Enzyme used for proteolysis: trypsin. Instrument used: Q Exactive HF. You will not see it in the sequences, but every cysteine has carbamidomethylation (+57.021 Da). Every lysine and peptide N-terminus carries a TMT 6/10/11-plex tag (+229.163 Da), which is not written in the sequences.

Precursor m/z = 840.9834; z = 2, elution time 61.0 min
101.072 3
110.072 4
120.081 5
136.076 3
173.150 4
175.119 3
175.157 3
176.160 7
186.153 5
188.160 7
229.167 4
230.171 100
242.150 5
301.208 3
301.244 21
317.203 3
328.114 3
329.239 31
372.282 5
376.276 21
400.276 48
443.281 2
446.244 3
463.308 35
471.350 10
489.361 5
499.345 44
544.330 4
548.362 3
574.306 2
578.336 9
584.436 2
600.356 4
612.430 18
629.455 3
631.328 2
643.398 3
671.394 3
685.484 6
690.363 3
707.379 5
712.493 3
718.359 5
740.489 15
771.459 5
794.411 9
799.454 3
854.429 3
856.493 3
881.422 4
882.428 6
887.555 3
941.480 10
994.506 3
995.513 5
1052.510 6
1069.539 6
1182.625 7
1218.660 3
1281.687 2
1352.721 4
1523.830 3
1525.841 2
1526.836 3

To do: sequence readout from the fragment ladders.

Precursor m/z 840.9834 at 2+ works out to 1679.952 Da neutral mass.

y ions, from the C-terminus, starting at water plus a proton (19.018):
y1 376.276: +357.258 = K(+229.16)
y2 463.308: +87.032 = S
y3 578.336: +115.028 = D
y4 707.379: +129.043 = E
y5 794.411: +87.032 = S
y6 941.480: +147.069 = F
y7 1069.539: +128.059 = Q
y8 1182.625: +113.086 = L/I
y9 1281.687: +99.062 = V
y10 1352.721: +71.034 = A
From the end of the y ladder to the whole peptide (MH+): 328.24 = V with the terminal +229.16

b ladder from the N-terminus, baseline proton = 1.007:
b1 329.239: +328.232 = V with the terminal +229.16
b2 400.276: +71.037 = A
b3 499.345: +99.069 = V
b4 612.430: +113.085 = L/I
b5 740.489: +128.059 = Q
b6 887.555: +147.066 = F
b 1218.660: +331.105 = a gap (residues unknown)
From the last b ion to the whole peptide (MH+, less water): 444.29 = a mass that would fit K(+229.16) + S

With a calculated mass of 1679.950 Da, VAVIQFSEDSK is the matched peptide. The ladders do not distinguish L from I.

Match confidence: 99%
Assigned peaks: 230.171 tag ion; 400.276 b2; 499.345 b3; 463.308 y2; 329.239 b1; 376.276 y1; 301.244 a1; 612.430 b4; 740.489 b5; 941.480 y6; 471.350 a3; 794.411 y5; 578.336 y3; 1182.625 y8; 1052.510 y7-NH3; 1069.539 y7; 707.379 y4; 372.282 a2; 120.081 immonium F; 242.150 internal IQ; 1352.721 y10; 101.072 immonium Q; 712.493 a5; 887.555 b6; 1218.660 b9; 584.436 a4; 1281.687 y9